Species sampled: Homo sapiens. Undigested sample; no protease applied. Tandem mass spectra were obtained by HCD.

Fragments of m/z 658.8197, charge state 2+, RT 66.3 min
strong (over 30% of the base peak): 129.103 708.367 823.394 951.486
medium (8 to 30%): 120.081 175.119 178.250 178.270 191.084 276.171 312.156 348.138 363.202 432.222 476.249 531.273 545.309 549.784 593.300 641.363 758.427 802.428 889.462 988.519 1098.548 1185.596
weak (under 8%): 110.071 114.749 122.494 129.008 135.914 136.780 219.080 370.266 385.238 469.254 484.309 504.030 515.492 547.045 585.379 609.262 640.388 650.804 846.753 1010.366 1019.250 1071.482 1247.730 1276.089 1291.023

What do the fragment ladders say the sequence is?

With m/z 658.8197 and charge 2+, the precursor has a neutral mass of 1315.625 Da.

y ladder from the C-terminus, baseline water + proton = 19.018:
y1 175.119: +156.101 = R
y3 432.222: +257.103 = a gap, perhaps A + W, or E + Q
y4 545.309: +113.087 = L/I
y5 708.367: +163.058 = Y
y6 823.394: +115.027 = D
y7 951.486: +128.092 = K
y8 1098.548: +147.062 = F
y9 1185.596: +87.048 = S
Delta (MH+ - last y): 131.04 = M

b ions read from the N-terminal end; the starting point is a proton (1.007):
b2 219.080: +218.073 = a gap, perhaps A + M(+15.99), or M + S
b 609.262: +390.182 = a gap of unknown composition

The steps fix MSFKDYL(257.103 Da)R, where a mass stands for residues that they leave open. Any L could be I.

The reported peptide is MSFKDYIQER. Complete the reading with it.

257.103: QE, 257.101 by calculation
The whole peptide comes to 1315.623 Da, against 1315.625 measured.

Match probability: 0.99
Peak identities: 120.081: F immonium, 175.119: y1+, 191.084: a2+, 219.080: b2+, 276.171: int(FK), 348.138: b3-H2O+, 363.202: int(SFK), 432.222: y3+, 476.249: y7++, 545.309: y4+, 549.784: y8++, 593.300: y9++, 609.262: b5+, 708.367: y5+, 823.394: y6+, 951.486: y7+, 1098.548: y8+, 1185.596: y9+